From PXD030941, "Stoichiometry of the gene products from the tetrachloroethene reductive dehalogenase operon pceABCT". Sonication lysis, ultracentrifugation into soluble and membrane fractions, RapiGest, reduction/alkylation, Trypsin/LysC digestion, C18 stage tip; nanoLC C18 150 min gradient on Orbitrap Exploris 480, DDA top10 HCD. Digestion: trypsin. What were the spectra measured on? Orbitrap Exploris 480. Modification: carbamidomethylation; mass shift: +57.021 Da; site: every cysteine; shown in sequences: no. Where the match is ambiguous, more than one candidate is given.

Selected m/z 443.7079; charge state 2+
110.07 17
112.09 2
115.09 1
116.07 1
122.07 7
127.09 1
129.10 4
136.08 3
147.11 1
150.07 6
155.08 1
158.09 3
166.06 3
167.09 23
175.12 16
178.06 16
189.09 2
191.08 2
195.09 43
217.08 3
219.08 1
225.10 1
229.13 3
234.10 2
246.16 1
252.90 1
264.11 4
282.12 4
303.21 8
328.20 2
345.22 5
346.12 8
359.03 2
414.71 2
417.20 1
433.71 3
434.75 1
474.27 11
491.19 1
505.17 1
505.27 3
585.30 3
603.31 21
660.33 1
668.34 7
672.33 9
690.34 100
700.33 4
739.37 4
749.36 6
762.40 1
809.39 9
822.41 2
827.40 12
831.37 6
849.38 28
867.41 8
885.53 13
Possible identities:
  M[+15.9949]AYSDKR, 0.90
Mods: oxidation on M1
Molecular formula: C36H59N11O13S
Calculated mass: 885.4015 Da
Explained intensity: 11%
Backbone bonds with an ion: 5 of 6
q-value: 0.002
Marked peaks: 112.09 is imm. R-NH3, 136.08 is imm. Y, 155.08 is b2-CH4SO, 158.09 is y1-NH3, 175.12 is y1, 191.08 is a2, 219.08 is b2, 303.21 is y2, 505.27 is y4, 668.34 is y5, 739.37 is y6
Looks chimeric with: GHSEEVAR/2 at m/z 442.71, with 195.09 is b2, 246.16 is y2, 282.12 is b3, 345.22 is y3, 474.27 is y4, 603.31 is y5, 690.34 is y6, 827.40 is y7